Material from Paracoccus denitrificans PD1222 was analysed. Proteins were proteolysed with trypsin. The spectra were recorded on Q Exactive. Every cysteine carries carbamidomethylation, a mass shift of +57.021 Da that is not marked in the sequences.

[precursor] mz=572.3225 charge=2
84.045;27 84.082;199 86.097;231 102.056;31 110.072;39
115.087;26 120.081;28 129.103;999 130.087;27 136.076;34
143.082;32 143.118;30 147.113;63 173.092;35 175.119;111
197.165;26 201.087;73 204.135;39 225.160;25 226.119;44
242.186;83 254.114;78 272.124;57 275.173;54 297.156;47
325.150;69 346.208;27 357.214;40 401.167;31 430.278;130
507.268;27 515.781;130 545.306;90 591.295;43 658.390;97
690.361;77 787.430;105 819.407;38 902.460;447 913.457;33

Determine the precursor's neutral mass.
The calculation (m/z − 1.00728) × 2 returns 1142.630 Da.

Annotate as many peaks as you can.
175.119,y(1)
430.278,y(4)
545.306,y(5)
658.390,y(6)
787.430,y(7)
902.460,y(8)
515.781,y(9)++
242.186,b(2)
357.214,b(3)
507.268,y(9)-NH3++
225.160,b(2)-NH3
84.045,Imm-E-H2O
84.082,Imm-K-NH3
86.097,Imm-L/I
102.056,Imm-E

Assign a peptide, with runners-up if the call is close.
- LKDEIDAALR 0.99